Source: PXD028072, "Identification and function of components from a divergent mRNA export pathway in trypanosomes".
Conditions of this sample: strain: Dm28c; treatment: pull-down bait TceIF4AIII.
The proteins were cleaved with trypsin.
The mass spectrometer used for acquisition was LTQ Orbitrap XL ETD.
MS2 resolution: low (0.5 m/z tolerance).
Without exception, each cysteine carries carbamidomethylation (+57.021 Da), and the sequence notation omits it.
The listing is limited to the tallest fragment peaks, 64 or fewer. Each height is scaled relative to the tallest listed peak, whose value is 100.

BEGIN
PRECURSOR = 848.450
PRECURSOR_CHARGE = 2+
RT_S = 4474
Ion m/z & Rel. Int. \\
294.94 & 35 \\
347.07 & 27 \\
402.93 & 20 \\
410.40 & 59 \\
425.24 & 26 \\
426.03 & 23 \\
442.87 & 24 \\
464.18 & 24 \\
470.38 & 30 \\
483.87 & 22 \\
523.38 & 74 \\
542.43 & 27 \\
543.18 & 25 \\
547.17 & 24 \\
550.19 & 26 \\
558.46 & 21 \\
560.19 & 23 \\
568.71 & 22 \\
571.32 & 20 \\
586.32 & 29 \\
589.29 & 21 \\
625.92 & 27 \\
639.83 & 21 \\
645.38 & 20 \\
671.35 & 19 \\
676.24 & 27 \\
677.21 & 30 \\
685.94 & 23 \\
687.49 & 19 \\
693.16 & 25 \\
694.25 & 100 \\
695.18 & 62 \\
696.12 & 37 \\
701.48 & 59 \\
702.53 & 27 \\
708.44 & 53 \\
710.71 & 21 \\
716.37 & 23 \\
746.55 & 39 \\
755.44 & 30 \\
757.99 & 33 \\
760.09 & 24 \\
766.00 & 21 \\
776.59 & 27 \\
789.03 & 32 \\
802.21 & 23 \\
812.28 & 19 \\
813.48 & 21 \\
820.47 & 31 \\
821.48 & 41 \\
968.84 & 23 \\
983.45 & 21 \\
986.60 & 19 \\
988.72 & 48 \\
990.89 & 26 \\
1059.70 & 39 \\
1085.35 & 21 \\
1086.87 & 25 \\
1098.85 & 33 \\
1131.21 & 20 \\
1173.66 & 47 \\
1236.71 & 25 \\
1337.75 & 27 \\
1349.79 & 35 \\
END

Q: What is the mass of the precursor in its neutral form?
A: 1694.885 Da, which is the difference m/z − 1.00728 multiplied by 2.

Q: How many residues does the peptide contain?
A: It has 16 residues.

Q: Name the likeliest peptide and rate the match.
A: (pyro)-QLNALNAELTNALAEK, 99%

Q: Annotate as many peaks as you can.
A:
mz,ion
645.38,y6
746.55,y7
988.72,y9
1059.70,y10
1173.66,y11
410.40,b4
523.38,b5
708.44,b7
1236.71,b12
1349.79,b13
820.47,b8-17

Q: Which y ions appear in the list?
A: y6, y7, y9, y10 and y11.